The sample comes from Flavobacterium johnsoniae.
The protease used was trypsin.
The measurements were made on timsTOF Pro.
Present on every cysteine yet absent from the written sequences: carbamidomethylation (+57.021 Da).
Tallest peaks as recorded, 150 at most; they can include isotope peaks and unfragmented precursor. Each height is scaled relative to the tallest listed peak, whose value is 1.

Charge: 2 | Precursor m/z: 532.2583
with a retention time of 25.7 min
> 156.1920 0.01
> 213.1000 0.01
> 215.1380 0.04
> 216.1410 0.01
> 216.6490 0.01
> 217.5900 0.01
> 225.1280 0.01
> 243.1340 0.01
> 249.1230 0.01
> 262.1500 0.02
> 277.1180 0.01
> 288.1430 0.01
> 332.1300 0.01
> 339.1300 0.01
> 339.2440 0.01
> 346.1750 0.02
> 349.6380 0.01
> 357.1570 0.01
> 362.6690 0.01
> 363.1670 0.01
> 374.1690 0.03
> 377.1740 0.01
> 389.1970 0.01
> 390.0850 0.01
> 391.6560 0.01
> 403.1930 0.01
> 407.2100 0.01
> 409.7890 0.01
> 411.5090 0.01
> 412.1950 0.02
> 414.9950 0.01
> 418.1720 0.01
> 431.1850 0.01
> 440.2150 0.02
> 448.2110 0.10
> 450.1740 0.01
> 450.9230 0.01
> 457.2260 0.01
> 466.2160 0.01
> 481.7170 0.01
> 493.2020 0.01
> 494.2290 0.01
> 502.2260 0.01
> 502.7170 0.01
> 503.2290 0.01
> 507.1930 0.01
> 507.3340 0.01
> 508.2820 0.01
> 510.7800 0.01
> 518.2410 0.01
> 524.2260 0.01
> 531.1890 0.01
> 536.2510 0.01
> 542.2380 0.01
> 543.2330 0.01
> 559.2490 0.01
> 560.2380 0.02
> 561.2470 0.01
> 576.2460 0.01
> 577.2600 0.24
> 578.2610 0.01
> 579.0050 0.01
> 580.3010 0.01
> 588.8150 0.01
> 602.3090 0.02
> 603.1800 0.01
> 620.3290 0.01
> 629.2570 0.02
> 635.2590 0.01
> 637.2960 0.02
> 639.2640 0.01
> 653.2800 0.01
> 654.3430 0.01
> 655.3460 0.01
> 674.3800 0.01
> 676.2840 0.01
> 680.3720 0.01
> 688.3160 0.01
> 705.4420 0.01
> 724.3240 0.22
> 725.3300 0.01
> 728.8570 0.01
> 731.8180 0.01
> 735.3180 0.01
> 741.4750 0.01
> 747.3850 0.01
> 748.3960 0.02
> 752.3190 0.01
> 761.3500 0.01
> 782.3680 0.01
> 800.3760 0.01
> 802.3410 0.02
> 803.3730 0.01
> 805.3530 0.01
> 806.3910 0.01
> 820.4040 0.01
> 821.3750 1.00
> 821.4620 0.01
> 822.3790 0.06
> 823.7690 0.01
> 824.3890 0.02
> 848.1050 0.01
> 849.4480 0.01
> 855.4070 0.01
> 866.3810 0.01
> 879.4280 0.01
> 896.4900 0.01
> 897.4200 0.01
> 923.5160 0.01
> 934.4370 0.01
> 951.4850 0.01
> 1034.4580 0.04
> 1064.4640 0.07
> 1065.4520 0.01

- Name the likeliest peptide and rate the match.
  EIPFEGESR
Estimated probability: 99%

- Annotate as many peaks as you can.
  262.1500 (y2); 448.2110 (y4); 577.2600 (y5); 724.3240 (y6); 362.6690 (y6 2+); 821.3750 (y7); 243.1340 (b2); 374.1690 (y3-NH3); 431.1850 (y4-NH3); 559.2490 (y5-H2O); 803.3730 (y7-H2O); 215.1380 (a2); 249.1230 (internal-FE-CO); 277.1180 (internal-FE); 216.1410 (a2 13C); 578.2610 (y5 13C); 725.3300 (y6 13C); 822.3790 (y7 13C)

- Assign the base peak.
  The annotation at m/z 821.3750 is y7, which stands for the last 7 residues (PFEGESR), charge 1+.

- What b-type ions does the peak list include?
  b2.

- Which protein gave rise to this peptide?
  2,3-bisphosphoglycerate-independent phosphoglycerate mutase (gpmI, A5FJ26), residues 345 to 353.

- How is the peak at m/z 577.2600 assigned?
  What appears at m/z 577.2600 is y5, namely the last 5 residues (EGESR), charge 1+.